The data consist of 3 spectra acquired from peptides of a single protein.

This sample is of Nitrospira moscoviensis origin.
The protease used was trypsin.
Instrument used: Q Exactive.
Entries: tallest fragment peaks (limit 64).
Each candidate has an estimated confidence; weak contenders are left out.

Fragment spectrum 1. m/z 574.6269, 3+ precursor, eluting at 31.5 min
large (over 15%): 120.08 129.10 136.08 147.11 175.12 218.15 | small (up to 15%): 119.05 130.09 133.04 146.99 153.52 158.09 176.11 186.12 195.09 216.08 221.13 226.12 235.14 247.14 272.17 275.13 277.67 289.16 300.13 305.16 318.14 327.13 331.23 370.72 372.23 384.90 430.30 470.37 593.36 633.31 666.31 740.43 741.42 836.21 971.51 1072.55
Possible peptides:
1. YKDDKTNTYYVLAK (prob. 0.99)
Peak assignments: [(147.11, "y1"), (218.15, "y2"), (331.23, "y3"), (430.30, "y4"), (593.36, "y5"), (971.51, "y8"), (1072.55, "y9"), (129.10, "y1-H2O"), (130.09, "y1-NH3"), (275.13, "b2-NH3"), (136.08, "imm Y")]

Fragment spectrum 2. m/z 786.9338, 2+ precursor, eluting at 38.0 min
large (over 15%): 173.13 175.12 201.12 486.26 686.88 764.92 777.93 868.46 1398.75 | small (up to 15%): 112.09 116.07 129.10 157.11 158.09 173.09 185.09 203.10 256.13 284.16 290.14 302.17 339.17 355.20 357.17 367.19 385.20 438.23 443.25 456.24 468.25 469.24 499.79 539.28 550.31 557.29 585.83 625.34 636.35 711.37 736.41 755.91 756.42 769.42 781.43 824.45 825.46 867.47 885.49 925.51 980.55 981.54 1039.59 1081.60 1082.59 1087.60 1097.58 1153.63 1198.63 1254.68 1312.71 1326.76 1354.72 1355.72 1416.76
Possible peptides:
1. TVTTATLSGVRPVDR (prob. 0.99)
Peak assignments: [(175.12, "y1"), (290.14, "y2"), (486.26, "y4"), (885.49, "y8"), (443.25, "y8++"), (499.79, "y9++"), (550.31, "y10++"), (585.83, "y11++"), (636.35, "y12++"), (686.88, "y13++"), (736.41, "y14++"), (201.12, "b2"), (302.17, "b3"), (1087.60, "b11"), (1398.75, "b14"), (157.11, "y1-H2O"), (158.09, "y1-NH3"), (468.25, "y4-H2O"), (469.24, "y4-NH3"), (625.34, "y5-NH3"), (781.43, "y7-NH3"), (867.47, "y8-H2O"), (868.46, "y8-NH3"), (980.55, "y9-H2O"), (981.54, "y9-NH3"), (1081.60, "y10-H2O"), (1082.59, "y10-NH3"), (1153.63, "y11-NH3"), (1254.68, "y12-NH3"), (1354.72, "y13-H2O"), (1355.72, "y13-NH3"), (284.16, "b3-H2O"), (385.20, "b4-H2O"), (456.24, "b5-H2O"), (557.29, "b6-H2O"), (173.13, "a2"), (777.93, "parent-H2O++"), (173.09, "internal TA"), (185.09, "internal TT-H2O"), (203.10, "internal TT"), (112.09, "imm R-NH3")]

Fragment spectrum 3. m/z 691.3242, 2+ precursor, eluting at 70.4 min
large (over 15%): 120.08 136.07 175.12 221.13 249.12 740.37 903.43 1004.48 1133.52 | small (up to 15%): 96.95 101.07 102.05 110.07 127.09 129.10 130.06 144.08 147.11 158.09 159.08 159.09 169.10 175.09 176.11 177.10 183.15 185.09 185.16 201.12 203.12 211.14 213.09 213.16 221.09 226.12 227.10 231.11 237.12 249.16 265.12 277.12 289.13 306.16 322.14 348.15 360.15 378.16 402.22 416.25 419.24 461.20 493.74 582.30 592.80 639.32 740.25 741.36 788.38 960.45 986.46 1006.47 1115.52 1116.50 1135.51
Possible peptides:
1. TFETYTGYLMR (prob. 0.99)
Peak assignments: [(175.12, "y1"), (306.16, "y2"), (419.24, "y3"), (582.30, "y4"), (639.32, "y5"), (740.37, "y6"), (903.43, "y7"), (1004.48, "y8"), (1133.52, "y9"), (249.12, "b2"), (378.16, "b3"), (158.09, "y1-NH3"), (289.13, "y2-NH3"), (402.22, "y3-NH3"), (493.74, "y8-H2O++"), (1115.52, "y9-H2O"), (1116.50, "y9-NH3"), (231.11, "b2-H2O"), (360.15, "b3-H2O"), (461.20, "b4-H2O"), (221.13, "a2"), (221.09, "internal GY"), (237.12, "internal TY-CO"), (265.12, "internal TY"), (277.12, "internal FE"), (322.14, "internal YTG"), (102.05, "imm E"), (120.08, "imm F"), (136.07, "imm Y")]

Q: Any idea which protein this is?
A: Lipoprotein (NITMOv2_3178, A0A0K2GG27).

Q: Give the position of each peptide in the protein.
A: TFETYTGYLMR (79-89), TVTTATLSGVRPVDR (115-129), YKDDKTNTYYVLAK (130-143).

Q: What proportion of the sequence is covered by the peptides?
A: The peptides include 40 of the 188 residues of the protein (21%).